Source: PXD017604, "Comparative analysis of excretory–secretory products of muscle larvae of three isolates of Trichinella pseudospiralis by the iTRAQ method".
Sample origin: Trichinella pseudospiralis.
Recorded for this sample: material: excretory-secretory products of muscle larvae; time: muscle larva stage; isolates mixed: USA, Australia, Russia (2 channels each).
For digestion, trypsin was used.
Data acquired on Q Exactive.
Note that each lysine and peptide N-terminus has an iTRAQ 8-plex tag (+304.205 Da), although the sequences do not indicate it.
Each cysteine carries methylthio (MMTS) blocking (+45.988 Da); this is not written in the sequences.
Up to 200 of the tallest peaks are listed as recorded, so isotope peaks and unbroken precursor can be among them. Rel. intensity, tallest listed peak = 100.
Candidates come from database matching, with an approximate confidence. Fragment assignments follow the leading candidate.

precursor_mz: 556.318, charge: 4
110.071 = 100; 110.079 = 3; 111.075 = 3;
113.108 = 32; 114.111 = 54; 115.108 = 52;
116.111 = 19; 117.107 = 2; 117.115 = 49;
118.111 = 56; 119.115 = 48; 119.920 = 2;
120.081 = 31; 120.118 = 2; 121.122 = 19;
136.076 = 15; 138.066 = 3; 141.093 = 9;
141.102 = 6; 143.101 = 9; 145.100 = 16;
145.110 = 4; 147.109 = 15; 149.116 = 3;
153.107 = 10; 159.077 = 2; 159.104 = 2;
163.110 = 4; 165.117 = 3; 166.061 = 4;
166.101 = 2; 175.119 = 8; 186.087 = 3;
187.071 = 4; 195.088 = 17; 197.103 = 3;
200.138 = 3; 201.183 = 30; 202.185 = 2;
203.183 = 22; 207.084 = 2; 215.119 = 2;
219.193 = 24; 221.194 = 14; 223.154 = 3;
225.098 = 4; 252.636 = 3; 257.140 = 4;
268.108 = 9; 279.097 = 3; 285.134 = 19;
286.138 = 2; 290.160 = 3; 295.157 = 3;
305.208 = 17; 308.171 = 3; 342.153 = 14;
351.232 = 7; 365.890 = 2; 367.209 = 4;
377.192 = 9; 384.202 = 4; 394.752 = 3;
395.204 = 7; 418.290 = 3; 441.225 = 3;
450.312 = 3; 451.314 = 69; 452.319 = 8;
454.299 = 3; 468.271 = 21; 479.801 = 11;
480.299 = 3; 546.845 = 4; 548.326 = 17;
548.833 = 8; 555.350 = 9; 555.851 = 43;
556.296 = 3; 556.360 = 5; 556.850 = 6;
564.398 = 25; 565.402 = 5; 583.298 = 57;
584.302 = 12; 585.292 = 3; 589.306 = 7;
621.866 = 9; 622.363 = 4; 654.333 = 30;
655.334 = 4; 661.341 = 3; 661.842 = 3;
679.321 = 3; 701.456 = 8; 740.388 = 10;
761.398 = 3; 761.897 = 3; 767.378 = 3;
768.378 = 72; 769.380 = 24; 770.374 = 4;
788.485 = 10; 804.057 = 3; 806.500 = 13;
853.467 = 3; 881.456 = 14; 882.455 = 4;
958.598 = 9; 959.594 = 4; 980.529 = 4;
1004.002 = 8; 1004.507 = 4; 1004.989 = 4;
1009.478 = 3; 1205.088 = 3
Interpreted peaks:
ion	m/z
y1	451.314
y2	564.398
y3	701.456
y3++	351.232
y4	788.485
y4++	394.752
y6	958.598
y6++	479.801
y7++	548.326
y7+++	365.890
y8++	621.866
b1	468.271
b2	583.298
b3	654.333
b4	768.378
b5	881.456
b6	980.529
b9++	661.341
b11++	761.398
a4	740.388
a5	853.467
internal DA-CO	159.077
internal AN	186.087
internal DA	187.071
internal HG	195.088
internal SH-CO	197.103
internal SH-H2O	207.084
internal SH	225.098
internal FH-CO	257.140
internal FH	285.134
internal HGL	308.171
internal FHG	342.153
internal VFH	384.202
internal HGLS	395.204
immonium H	110.071
immonium Y	136.076
cleaved tag	305.208
reporter	113.108
reporter	114.111
reporter	115.108
reporter	116.111
reporter	117.107
reporter	117.115
reporter	118.111
reporter	119.115
reporter	120.118
reporter	121.122
immonium H isotope	111.075
internal FH isotope	286.138
y1 isotope	452.319
y6++ isotope	480.299
y2 isotope	565.402
b2 isotope	584.302
y8++ isotope	622.363
b3 isotope	655.334
b9++ isotope	661.842
b11++ isotope	761.897
b4 isotope	769.380
b5 isotope	882.455
y6 isotope	959.594
Interpretation: YDANIVFHGLSHIK, 0.99
PTMs: only the fixed ones; Theoretical neutral mass: 2221.2469 Da; Backbone bonds with an ion: 13 of 13; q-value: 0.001